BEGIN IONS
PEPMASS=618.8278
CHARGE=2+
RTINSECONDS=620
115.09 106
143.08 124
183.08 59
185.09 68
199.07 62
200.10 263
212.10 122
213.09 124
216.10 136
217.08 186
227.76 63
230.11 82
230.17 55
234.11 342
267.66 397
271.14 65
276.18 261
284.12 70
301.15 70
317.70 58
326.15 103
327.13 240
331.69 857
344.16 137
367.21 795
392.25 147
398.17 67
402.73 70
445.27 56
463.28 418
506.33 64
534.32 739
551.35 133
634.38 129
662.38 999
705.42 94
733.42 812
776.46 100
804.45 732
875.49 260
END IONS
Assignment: (tmtpro)-SAAQAAAQTN
Confidence: very strong, 99%
PTMs: a TMTpro tag on the N-terminus
Chemical formula: C44[13C]7H86N14[15N]2O19
Precursor error: -1.6 ppm
Cleavages seen: 8 of 9
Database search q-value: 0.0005
From protein: SERPINE1 mRNA-binding protein 1 (SERBP1, Q8NC51)
Position in protein: 53-62
Species: Homo sapiens
Precursor neutral mass: 1235.641 Da
Peptide ends: one end was not made by the enzyme
Order not shown by the fragments: T9-N10
Peak identities: y2+ 234.11 | b1+ 392.25 | b2+ 463.28 | b3+ 534.32 | b4+ 662.38 | b5+ 733.42 | b6+ 804.45 | b7+ 875.49 | y2-H2O+ 216.10 | y2-NH3+ 217.08 | y3-H2O+ 344.16 | b2-H2O+ 445.27 | a3+ 506.33 | a4+ 634.38 | a5+ 705.42 | a6+ 776.46 | AA-CO internal 115.09 | AA internal 143.08 | AQ internal 200.10 | QT-H2O internal 212.10 | QT internal 230.11 | AAQ internal 271.14 | AQT internal 301.15

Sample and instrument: organism=Homo sapiens. Sample conditions: material: cells. Digestion enzyme: trypsin. Tandem mass spectra were obtained by HCD.